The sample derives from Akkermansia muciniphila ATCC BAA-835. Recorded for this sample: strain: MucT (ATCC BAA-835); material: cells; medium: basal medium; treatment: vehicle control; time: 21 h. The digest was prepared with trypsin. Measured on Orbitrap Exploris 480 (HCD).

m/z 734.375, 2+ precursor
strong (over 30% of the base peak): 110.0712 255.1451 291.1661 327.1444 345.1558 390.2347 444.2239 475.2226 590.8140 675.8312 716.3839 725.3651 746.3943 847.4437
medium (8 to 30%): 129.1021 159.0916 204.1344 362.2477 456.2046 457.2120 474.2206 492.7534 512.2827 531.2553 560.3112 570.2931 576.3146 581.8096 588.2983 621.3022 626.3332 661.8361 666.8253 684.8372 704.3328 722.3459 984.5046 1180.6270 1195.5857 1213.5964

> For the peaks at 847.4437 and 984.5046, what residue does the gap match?
Gap 137.0609: histidine (H), residue mass 137.0589.

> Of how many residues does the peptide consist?
Number of residues: 14.

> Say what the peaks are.
y2+ +HV = 255.1451 | y5+ +GTV = 512.2827 | y7+ +PH = 746.3943 | y8+ +T = 847.4437 | y9+ +H = 984.5046 | y9++ = 492.7534 | y11+ +PV = 1180.6270 | y11++ = 590.8140 | y12++ +A = 626.3332 | b6+ = 621.3022 | b7+ +T = 722.3459 | b12+ = 1213.5964 | b13++ +H = 675.8312 | y11-H2O++ = 581.8096 | b7-H2O+ = 704.3328 | b12-H2O+ = 1195.5857 | b13-H2O++ = 666.8253 | p-H2O++ = 725.3651 | imm H = 110.0712

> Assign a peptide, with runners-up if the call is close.
ESAPVHTPHGTVHV, 99%